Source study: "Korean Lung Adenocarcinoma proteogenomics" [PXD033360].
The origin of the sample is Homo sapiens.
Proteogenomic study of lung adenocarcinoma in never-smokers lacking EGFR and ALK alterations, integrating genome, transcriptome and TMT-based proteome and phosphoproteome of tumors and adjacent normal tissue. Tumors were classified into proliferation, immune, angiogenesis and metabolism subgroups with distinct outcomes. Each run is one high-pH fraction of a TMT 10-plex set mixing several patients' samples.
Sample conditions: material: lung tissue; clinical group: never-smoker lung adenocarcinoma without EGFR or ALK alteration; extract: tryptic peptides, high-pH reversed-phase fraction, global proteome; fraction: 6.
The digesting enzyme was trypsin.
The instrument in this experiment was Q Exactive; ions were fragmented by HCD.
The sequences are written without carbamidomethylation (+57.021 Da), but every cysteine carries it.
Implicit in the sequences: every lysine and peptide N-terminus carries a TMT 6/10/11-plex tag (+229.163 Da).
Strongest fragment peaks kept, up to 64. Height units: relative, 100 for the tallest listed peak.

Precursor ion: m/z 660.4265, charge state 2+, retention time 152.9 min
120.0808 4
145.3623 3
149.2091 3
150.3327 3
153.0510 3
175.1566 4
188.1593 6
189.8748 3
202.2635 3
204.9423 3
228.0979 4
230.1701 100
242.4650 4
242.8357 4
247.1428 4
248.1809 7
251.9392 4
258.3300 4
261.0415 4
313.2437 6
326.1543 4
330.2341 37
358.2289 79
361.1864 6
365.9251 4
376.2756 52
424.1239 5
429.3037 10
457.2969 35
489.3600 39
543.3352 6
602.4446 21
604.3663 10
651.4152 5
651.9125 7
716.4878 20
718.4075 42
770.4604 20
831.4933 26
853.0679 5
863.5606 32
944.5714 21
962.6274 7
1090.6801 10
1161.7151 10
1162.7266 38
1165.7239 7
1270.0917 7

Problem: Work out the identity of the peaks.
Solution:
376.2756: y1 +K
489.3600: y2 +L
602.4446: y3 +L
716.4878: y4 +N
863.5606: y5 +F
962.6274: y6 +V
358.2289: b1 +Q
457.2969: b2 +V
604.3663: b3 +F
718.4075: b4 +N
831.4933: b5 +L
944.5714: b6 +L
330.2341: a1
429.3037: a2
651.4152: precursor-H2O++
651.9125: precursor-NH3++
247.1428: internal-VF
361.1864: internal-VFN
120.0808: imm F
230.1701: tag ion

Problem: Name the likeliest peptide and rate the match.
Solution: QVFNLLK
Conf.: 0.99

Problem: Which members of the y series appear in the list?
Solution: y1, y2, y3, y4, y5 and y6.

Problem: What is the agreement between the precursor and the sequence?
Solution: Calc. m/z 660.4262, error +0.5 ppm.

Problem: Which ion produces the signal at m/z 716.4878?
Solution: m/z 716.4878, ion y4, the last 4 residues (NLLK), charge 1+.

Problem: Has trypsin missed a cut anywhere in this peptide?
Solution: No missed sites.